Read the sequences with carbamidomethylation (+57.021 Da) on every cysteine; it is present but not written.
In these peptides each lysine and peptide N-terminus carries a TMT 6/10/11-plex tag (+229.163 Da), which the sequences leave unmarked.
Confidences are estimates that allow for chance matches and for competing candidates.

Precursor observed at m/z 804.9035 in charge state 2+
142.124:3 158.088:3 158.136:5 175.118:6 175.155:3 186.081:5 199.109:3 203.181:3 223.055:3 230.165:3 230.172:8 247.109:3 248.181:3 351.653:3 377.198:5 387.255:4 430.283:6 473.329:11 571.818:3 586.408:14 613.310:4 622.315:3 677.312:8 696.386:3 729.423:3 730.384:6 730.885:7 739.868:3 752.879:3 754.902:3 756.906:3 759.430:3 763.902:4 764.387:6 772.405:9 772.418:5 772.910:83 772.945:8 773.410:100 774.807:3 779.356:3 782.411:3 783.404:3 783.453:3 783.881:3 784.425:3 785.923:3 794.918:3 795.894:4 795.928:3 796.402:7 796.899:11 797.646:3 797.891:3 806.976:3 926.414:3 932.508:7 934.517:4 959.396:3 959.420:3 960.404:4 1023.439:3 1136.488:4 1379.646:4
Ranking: none found

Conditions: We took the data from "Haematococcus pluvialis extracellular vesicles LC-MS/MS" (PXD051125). Sample details: organism: Haematococcus pluvialis; material: extracellular vesicles from culture medium; treatment: high light (350 µmol/m2/s) and sodium acetate (45 mM) stress; extract: exosome protein extraction kit, tryptic peptides; method: TMT labelling, HPLC fractionation, LC-MS/MS. The digestion used trypsin.